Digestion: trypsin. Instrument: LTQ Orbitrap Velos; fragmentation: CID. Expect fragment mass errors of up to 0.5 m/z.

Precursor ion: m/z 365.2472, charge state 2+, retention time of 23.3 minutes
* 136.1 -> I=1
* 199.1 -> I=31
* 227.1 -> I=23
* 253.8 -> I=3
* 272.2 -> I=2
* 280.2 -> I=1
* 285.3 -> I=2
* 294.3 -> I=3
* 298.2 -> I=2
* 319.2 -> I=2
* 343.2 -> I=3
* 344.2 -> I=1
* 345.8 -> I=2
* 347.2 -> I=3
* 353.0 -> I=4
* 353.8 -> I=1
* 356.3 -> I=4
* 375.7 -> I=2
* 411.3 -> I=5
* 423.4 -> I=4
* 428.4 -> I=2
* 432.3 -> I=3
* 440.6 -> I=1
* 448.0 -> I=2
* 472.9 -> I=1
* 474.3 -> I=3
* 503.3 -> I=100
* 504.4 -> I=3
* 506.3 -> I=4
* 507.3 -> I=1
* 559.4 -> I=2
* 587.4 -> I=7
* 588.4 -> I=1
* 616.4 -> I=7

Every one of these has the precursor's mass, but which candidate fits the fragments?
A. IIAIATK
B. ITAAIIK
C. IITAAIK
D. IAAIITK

Option A: IIAIATK. Series b and y, matched ions: 7 for A, 1 for B, 3 for C and 2 for D.

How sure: confident
Identified fragments: y3 = 319.2, y4 = 432.3, y5 = 503.3, y6 = 616.4, b2 = 227.1, b3 = 298.2, b4 = 411.3, a2 = 199.1, p-H2O^2+ = 356.3, y5 isotope = 504.4